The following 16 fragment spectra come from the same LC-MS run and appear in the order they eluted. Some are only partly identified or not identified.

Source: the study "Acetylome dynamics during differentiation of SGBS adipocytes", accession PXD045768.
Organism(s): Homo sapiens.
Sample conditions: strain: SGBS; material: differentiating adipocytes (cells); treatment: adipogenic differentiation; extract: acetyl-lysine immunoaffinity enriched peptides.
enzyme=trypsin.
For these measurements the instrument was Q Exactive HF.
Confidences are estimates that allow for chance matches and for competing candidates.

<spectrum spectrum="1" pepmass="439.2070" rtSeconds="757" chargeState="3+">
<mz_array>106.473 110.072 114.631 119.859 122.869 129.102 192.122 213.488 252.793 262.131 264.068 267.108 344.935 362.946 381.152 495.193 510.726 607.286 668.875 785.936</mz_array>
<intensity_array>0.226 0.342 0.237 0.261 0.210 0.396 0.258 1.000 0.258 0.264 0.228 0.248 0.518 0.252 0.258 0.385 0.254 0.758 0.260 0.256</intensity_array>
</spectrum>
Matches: {"HGDANTIVC[Carbamidomethyl]NSK": "probable, 90%"}
Mods: carbamidomethylation on C9
Theoretical neutral mass: 1314.5986 Da
Fragment ions:
607.286  y5
129.102  y1-H2O
495.193  b5
110.072  imm(H)
381.152  b4

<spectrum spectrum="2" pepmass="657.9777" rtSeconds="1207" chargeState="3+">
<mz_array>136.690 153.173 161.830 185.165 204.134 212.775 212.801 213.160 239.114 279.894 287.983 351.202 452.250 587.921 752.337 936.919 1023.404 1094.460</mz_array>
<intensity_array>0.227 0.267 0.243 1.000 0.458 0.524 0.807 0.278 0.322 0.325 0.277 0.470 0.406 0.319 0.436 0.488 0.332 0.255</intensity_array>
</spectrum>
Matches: {"VLEQHTK[Acetyl]AGGC[Carbamidomethyl]C[Carbamidomethyl]HTFGK": "probable, 90%"}
Mods: acetylation on K7, carbamidomethylation on C11 and carbamidomethylation on C12
Theoretical neutral mass: 1970.9091 Da
Fragment ions:
185.165  a2
936.919  y16++
351.202  y3
204.134  y2
452.250  y4
1023.404  y9
239.114  internal-HT
213.160  b2
1094.460  y10

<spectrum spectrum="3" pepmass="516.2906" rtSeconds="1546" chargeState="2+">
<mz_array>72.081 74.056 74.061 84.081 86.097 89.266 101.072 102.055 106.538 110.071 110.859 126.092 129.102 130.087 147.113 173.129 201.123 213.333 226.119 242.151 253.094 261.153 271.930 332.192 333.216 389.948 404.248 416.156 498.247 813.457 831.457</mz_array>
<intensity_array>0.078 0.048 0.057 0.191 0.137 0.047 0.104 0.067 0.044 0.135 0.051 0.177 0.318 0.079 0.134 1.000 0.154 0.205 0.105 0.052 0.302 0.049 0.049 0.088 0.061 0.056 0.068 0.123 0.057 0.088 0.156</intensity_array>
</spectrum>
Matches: {"TVEGIQASVK": "probable, 85%", "none of these": "outside chance, 15%"}
Mods: none
Theoretical neutral mass: 1030.5659 Da
Fragment ions:
173.129  a2
129.102  y1-H2O
84.081  imm(K-NH3)
831.457  y8
201.123  b2
86.097  imm(L/I)
147.113  y1
101.072  imm(Q)
130.087  y1-NH3
72.081  imm(V)
404.248  y4
102.055  imm(E)
333.216  y3
74.061  a1
242.151  internal-IQ

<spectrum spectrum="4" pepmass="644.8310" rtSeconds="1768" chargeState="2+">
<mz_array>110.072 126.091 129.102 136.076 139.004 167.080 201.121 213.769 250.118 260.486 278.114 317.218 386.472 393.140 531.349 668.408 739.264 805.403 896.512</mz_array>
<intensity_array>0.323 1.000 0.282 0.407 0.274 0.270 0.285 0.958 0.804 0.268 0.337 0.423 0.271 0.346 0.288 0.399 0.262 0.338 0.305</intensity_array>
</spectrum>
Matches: {"NYDVEHTIK[Acetyl]K": "probable, 95%"}
Mods: acetylation on K9
Theoretical neutral mass: 1287.6459 Da
Fragment ions:
126.091  imm(K(ac)-NH3)
250.118  a2
317.218  y2
136.076  imm(Y)
668.408  y5
393.140  b3
278.114  b2
110.072  imm(H)
896.512  y7
531.349  y4
129.102  y1-H2O

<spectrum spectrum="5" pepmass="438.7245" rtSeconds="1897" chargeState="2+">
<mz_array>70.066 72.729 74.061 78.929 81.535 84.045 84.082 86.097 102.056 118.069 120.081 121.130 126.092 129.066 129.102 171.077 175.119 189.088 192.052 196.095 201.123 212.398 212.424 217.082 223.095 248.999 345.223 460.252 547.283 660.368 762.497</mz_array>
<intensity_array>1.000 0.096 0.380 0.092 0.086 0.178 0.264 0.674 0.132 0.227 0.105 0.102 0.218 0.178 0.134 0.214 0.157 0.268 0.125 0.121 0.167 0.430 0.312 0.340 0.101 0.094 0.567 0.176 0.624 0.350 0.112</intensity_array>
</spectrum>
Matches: {"TDLSDGLR": "secure, 99%"}
Mods: none
Theoretical neutral mass: 875.4349 Da
Fragment ions:
86.097  imm(L/I)
547.283  y5
345.223  y3
74.061  a1
660.368  y6
217.082  b2
189.088  a2
460.252  y4
201.123  internal-LS
175.119  y1

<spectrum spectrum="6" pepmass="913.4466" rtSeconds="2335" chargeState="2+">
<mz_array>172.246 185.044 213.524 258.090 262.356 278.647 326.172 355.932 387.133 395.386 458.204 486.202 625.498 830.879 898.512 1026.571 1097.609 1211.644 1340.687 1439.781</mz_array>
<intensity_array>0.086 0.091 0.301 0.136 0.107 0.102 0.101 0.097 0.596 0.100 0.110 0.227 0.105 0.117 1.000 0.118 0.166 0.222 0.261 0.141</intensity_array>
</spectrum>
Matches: {"C[Carbamidomethyl]PEVENAQPGALK[Acetyl]SQR": "probable, 90%"}
Mods: carbamidomethylation on C1 and acetylation on K13
Theoretical neutral mass: 1824.8788 Da
Fragment ions:
898.512  y8
387.133  b3
1340.687  y12
486.202  b4
1211.644  y11
1097.609  y10
258.090  b2
1026.571  y9
458.204  a4
326.172  internal-PEV

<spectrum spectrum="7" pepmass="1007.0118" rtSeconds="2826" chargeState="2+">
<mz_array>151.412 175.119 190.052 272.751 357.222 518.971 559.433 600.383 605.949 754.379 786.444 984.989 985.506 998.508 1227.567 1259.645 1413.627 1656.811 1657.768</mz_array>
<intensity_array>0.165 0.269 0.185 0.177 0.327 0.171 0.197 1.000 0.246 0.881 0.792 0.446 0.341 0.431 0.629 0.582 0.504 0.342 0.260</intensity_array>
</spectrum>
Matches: {"TVRPANDFNPDADAK[Acetyl]ALR": "probable, 90%"}
Mods: acetylation on K15
Theoretical neutral mass: 2012.0076 Da
Fragment ions:
600.383  y5
754.379  b7
786.444  y7
1227.567  b11
1259.645  y11
1413.627  b13
998.508  y9
1656.811  y15
357.222  b3
175.119  y1

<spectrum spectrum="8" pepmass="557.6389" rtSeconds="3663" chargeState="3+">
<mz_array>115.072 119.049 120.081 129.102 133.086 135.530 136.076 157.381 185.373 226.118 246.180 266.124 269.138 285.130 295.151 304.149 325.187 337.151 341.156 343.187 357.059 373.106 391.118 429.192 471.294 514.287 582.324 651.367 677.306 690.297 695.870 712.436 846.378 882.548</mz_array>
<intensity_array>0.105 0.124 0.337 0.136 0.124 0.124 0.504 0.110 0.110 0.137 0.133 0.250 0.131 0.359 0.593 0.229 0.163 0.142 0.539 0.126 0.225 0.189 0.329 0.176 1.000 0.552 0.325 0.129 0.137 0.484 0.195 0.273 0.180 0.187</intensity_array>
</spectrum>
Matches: {"HQYFNVGLIQPGAVK": "secure, 99%"}
Mods: none
Theoretical neutral mass: 1669.8940 Da
Fragment ions:
471.294  y5
136.076  imm(Y)
690.297  b5
120.081  imm(F)
582.324  y6-NH3
712.436  y7
266.124  b2
882.548  y9
846.378  b7
429.192  b3
325.187  internal-PGAV
226.118  internal-QP
129.102  y1-H2O
246.180  y2

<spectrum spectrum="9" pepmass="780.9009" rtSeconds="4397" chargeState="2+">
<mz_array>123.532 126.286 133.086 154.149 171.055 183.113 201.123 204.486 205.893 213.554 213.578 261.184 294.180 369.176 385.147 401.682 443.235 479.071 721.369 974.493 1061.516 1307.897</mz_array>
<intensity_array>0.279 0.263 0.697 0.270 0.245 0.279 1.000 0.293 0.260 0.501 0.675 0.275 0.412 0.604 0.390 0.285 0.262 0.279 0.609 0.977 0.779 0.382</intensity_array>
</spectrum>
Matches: {"EVTGLSPGVTYYFK": "probable, 90%"}
Mods: none
Theoretical neutral mass: 1559.7872 Da
Fragment ions:
201.123  a2
974.493  y8
1061.516  y9
721.369  y5
369.176  b4-H2O
294.180  y2

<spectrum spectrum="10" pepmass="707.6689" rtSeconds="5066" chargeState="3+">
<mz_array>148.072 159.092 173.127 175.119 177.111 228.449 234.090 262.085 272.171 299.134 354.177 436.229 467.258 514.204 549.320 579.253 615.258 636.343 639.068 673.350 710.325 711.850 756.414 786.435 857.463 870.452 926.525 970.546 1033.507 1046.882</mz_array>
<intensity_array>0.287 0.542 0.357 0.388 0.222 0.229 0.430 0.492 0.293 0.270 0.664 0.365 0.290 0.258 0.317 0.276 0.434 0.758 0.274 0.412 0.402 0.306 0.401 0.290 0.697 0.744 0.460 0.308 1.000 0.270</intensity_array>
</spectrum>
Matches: {"TC[Carbamidomethyl]PGAQLC[Carbamidomethyl]TVYYASLNFR": "probable, 90%"}
Mods: carbamidomethylation on C2 and carbamidomethylation on C8
Theoretical neutral mass: 2119.9819 Da
Fragment ions:
1033.507  y8
636.343  y5
870.452  y7
354.177  internal-PGAQ
262.085  b2
615.258  b6
234.090  a2
710.325  b7-H2O
175.119  y1
436.229  y3
549.320  y4
467.258  internal-PGAQL

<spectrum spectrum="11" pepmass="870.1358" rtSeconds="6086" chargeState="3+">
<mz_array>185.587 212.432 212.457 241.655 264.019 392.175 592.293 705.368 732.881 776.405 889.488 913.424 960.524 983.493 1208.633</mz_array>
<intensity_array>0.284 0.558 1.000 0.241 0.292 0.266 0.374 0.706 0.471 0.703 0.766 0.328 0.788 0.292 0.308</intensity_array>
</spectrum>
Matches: {"GETLLIHSGSGGVGQAAIAIALSLGC[Carbamidomethyl]R": "probable, 90%"}
Mods: carbamidomethylation on C26
Theoretical neutral mass: 2607.3803 Da
Fragment ions:
960.524  y9
889.488  y8
705.368  y6
776.405  y7
732.881  b16++
592.293  y5
1208.633  b13
392.175  y3

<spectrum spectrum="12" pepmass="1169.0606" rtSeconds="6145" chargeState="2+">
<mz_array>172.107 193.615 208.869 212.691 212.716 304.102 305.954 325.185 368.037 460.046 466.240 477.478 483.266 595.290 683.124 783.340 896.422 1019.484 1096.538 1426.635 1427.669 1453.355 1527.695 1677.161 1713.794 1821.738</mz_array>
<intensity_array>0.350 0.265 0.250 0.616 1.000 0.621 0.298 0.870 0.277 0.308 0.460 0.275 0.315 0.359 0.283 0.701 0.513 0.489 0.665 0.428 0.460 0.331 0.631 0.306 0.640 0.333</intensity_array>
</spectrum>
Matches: {"DAIPGK[Acetyl]WTSQDSLLGMEFSGR": "probable, 90%"}
Mods: acetylation on K6
Theoretical neutral mass: 2336.1107 Da
Fragment ions:
325.185  internal-PGK[Acetyl]
783.340  y7
1096.538  y10
1713.794  y15
1527.695  y14
896.422  y8
1019.484  y18++
466.240  y4
1426.635  y13
595.290  y5

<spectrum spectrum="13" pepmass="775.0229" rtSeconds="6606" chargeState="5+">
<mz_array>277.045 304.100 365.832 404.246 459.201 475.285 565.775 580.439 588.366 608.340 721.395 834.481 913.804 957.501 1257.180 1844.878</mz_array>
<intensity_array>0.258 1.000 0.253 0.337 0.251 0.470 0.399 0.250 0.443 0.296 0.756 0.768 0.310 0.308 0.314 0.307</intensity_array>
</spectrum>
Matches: {"HVTVIGGGLMGAGIAQVAAATGHTVVLVDQTEDILAK[Acetyl]SK picked at isotope +1": "uncertain, 55%", "none of these": "uncertain, 45%"}
Fragment ions:
834.481  b9
721.395  b8
475.285  y4
588.366  y5
404.246  y3

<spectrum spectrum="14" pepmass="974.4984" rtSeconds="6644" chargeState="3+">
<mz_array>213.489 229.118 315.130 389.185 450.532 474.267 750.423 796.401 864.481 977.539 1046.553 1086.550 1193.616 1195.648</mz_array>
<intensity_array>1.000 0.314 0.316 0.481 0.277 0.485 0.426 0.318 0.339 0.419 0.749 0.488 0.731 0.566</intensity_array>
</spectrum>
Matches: {"AGLSLK[Acetyl]DMDLVEVNEAFAPQYLAVER picked at isotope +1": "uncertain, 60%", "none of these": "uncertain, 40%"}
Fragment ions:
1046.553  y9
1193.616  y10
1086.550  b10
474.267  y4
389.185  internal-PQY
750.423  y6
315.130  internal-NEA
229.118  internal-DL

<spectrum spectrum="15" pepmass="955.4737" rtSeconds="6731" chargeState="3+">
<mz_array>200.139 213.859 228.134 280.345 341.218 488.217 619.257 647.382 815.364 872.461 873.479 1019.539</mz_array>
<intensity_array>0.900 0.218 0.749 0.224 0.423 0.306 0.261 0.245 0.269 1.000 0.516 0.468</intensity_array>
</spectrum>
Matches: {"NLIPFDQMTIEDLNEAFPETK[Acetyl]LDK picked at isotope +1": "uncertain, 55%", "none of these": "uncertain, 45%"}
Fragment ions:
872.461  y7
200.139  a2
228.134  b2
1019.539  y8
341.218  b3
488.217  internal-PFDQ
619.257  internal-PFDQM

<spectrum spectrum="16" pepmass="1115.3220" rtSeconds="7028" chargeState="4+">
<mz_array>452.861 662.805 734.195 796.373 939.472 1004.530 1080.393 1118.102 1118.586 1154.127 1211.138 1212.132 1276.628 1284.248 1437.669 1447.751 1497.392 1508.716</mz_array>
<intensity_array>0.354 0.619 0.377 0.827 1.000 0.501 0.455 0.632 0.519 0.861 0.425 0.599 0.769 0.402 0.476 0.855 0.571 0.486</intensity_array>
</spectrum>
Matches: {"LADLMEQHQEELATIEALDAGAVYTLALK[Acetyl]THVGMSIQTFR picked at isotope +2": "uncertain, 60%", "none of these": "uncertain, 40%"}
Fragment ions:
939.472  y8
796.373  b14-H2O++
1276.628  y11
1118.102  y20++
662.805  b11++
1004.530  y17++
1508.716  b13
1437.669  b12
1211.138  y22++